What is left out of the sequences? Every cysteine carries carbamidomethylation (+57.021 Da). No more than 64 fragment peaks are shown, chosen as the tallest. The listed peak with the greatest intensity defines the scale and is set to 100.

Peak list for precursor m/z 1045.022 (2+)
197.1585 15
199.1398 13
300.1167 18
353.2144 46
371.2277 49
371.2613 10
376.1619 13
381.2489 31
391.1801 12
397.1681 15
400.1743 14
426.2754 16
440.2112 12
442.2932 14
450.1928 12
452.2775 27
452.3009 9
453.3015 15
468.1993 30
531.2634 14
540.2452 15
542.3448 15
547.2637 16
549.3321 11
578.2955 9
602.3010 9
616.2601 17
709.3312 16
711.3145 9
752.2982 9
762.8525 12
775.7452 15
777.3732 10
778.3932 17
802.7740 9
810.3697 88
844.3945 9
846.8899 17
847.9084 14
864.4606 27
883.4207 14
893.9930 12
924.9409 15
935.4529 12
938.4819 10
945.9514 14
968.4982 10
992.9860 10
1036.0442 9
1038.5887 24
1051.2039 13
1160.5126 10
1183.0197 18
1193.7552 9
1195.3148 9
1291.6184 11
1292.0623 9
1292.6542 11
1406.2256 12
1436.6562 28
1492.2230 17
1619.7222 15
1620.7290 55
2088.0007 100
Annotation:
199.1398,b2+
381.2489,b4-H2O+
391.1801,y3+
452.2775,b5-H2O+
547.2637,y5+
549.3321,b6-H2O+
709.3312,y13-H2O++
777.3732,y7+
810.3697,y15++
945.9514,y18++
1619.7222,y15+
Plausible peptides:
#1 VVVTAPSPDAPMFVMGVN[Deamidated]EK	0.50
Precursor neutral mass: 2088.029 Da

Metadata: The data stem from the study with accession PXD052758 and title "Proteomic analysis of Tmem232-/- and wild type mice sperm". Source species: Mus musculus. Recorded for this sample: material: sperm from caudal epididymis; time: 8 weeks old; multiplexed genotypes: Tmem232 knockout and wild type. Protein digestion was performed with trypsin. MS used: timsTOF Pro. Multiply charged fragments may be listed at their singly charged m/z, since the data were charge-deconvoluted.